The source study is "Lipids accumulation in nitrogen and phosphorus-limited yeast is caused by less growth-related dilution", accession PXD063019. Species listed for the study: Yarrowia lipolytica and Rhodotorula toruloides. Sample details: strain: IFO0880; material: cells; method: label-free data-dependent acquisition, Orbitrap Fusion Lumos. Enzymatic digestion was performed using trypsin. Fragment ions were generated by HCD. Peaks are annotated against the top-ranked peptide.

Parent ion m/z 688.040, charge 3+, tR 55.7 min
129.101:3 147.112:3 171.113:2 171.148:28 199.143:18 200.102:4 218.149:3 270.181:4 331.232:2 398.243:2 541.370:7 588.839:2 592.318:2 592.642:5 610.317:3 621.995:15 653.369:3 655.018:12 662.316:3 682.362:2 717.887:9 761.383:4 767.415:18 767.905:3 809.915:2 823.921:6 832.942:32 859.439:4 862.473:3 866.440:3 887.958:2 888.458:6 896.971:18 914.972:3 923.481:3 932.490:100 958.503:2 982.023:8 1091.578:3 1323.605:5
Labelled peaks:
| m/z | ion |
|---|---|
| 147.112 | y1 +K |
| 218.149 | y2 +A |
| 331.232 | y3 +L |
| 541.370 | y5 +PL |
| 588.839 | y10^2 |
| 653.369 | y11^2 +E |
| 717.887 | y12^2 +E |
| 767.415 | y13^2 +V |
| 832.942 | y14^2 +M |
| 896.971 | y15^2 +Q |
| 932.490 | y16^2 +A |
| 621.995 | y16^3 |
| 982.023 | y17^2 +V |
| 655.018 | y17^3 |
| 199.143 | b2 +VV |
| 270.181 | b3 +A |
| 398.243 | b4 +Q |
| 761.383 | b13^2 |
| 809.915 | b14^2 +P |
| 866.440 | b15^2 +L |
| 958.503 | b17^2 +LA |
| 129.101 | y1-H2O |
| 887.958 | y15-H2O^2 |
| 888.458 | y15-NH3^2 |
| 923.481 | y16-H2O^2 |
| 171.148 | a2 |
| 682.362 | precursor-NH3^3 |
| 171.113 | int VA |
| 200.102 | int AQ |
Candidates, best first:
1. VVAQMVEEHRDNIPLLAK (prob. 99%)
Modifications: none
Molecular formula: C90H152N26O27S
Theoretical neutral mass: 2061.1041 Da
Precursor neutral mass: 2061.098 Da
Order not shown by the fragments: H9-I13